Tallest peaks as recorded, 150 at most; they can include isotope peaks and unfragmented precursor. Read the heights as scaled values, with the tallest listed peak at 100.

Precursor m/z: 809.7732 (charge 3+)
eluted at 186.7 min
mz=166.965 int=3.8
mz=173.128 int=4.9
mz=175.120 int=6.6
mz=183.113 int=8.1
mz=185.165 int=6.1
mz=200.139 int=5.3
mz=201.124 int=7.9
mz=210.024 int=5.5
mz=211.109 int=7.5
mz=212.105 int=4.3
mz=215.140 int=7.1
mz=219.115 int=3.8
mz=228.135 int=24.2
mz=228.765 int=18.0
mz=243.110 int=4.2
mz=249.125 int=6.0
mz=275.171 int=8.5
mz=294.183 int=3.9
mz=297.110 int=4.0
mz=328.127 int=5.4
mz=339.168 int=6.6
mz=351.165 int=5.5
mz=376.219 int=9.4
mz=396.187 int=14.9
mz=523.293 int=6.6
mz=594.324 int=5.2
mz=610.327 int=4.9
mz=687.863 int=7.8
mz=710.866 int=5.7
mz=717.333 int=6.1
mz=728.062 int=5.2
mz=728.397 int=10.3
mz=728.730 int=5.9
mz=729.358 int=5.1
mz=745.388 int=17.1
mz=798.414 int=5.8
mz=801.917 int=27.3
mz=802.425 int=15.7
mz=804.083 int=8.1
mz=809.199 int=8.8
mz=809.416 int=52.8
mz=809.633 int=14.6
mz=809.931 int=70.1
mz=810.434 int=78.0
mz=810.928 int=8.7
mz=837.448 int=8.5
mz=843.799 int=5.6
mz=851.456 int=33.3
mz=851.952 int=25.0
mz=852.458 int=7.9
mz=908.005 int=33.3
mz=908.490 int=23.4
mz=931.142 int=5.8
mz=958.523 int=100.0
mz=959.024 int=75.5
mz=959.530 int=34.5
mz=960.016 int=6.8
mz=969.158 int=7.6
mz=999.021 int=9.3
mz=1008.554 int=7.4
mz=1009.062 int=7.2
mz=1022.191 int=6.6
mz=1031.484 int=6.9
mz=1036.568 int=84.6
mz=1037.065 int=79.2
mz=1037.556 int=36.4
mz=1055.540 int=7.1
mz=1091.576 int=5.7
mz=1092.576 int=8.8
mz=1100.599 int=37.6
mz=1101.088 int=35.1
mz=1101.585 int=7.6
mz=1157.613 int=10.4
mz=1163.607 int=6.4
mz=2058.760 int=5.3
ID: LNQGVTLVLDRYAFSGVAFTGAK
Confidence: probable
Runners-up: n/a
Chemical formula: C111H175N29O32 | Error: +0.8 ppm | Protein's organism: Mus musculus | Stretches of unproven order: G4-V5, R11-Y12, A13-F14, S15-V17, G21-K23
Annotation: 275.171 y_3, 376.219 y_4, 523.293 y_5, 594.324 y_6, 837.448 y_9, 1055.540 y_11, 687.863 y_13^2, 745.388 y_14^2, 801.917 y_15^2, 851.456 y_16^2, 908.005 y_17^2, 958.523 y_18^2, 1036.568 y_20^2, 1100.599 y_21^2, 1157.613 y_22^2, 228.135 b_2, 201.124 y_2-17, 1091.576 y_21-18^2, 211.109 b_2-17, 339.168 b_3-17, 396.187 b_4-17, 908.490 b_17-18^2, 200.139 a_2, 804.083 precursor-17^3, 215.140 int. TL, 219.115 int. AF, 243.110 int. NQ, 249.125 int. FT, 802.425 y_15^2 isotope, 851.952 y_16^2 isotope, 852.458 y_16^2 2nd isotope, 959.024 y_18^2 isotope, 959.530 y_18^2 2nd isotope, 1037.065 y_20^2 isotope

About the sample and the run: This sample is of Mus musculus origin. Conditions of this sample: material: primary hepatocytes; genotype: liver-specific Cluh knockout. The peptides result from digestion with trypsin. Which instrument and fragmentation? Q Exactive and HCD.